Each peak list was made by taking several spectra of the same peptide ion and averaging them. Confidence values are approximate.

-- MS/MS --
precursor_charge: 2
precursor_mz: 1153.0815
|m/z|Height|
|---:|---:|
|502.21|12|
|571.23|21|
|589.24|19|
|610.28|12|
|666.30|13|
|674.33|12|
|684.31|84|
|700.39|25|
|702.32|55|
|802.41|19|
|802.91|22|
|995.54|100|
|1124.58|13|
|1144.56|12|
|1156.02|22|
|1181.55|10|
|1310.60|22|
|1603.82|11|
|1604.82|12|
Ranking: {"DVADTSLPDGPIEPPTPLSEVR": "fairly high"}
Intensity explained: 91%
Bonds covered: 6 of 21
Order not fixed by the main ion series: D1-T5, P8-I12, P14-T16, P17-R22
Labelled peaks: 700.39 y(6); 995.54 y(9); 1124.58 y(10); 1603.82 y(15); 802.41 y(15)^2+; 502.21 b(5); 589.24 b(6); 702.32 b(7); 1181.55 b(12); 1310.60 b(13); 571.23 b(6)-H2O; 684.31 b(7)-H2O; 674.33 a(7); 1144.56 parent-NH3^2+; 802.91 y(15)^2+ M+1; 1604.82 y(15) M+1

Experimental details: The biological source of the sample is Zea mays. Fragmentation was done with CID.